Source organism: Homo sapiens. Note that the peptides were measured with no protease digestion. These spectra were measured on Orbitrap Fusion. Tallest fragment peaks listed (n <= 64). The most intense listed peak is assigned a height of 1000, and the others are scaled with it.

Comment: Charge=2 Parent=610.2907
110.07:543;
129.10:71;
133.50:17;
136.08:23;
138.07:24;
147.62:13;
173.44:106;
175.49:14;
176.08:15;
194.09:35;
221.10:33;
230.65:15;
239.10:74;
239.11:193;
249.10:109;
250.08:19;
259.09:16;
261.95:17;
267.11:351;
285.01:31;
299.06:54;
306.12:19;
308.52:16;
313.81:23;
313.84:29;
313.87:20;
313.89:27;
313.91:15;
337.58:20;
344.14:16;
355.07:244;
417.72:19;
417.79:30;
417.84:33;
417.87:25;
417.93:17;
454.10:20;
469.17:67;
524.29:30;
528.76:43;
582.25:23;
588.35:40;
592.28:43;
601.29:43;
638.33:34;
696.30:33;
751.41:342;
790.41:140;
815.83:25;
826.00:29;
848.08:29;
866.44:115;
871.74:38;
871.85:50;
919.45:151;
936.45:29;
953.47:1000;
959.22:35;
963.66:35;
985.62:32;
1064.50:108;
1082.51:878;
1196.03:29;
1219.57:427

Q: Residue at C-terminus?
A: Y = tyrosine.

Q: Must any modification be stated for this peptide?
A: No, none.

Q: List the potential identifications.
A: HESDINSVRY
Confidence: very strong, 99%

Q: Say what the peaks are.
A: 524.29 (y(4)); 638.33 (y(5)); 751.41 (y(6)); 866.44 (y(7)); 953.47 (y(8)); 1082.51 (y(9)); 267.11 (b(2)); 469.17 (b(4)); 582.25 (b(5)); 696.30 (b(6)); 936.45 (y(8)-NH3); 1064.50 (y(9)-H2O); 249.10 (b(2)-H2O); 239.11 (a(2)); 601.29 (p-H2O²⁺); 1219.57 (p); 110.07 (immonium H); 136.08 (immonium Y)

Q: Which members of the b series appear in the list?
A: b2, b4, b5 and b6.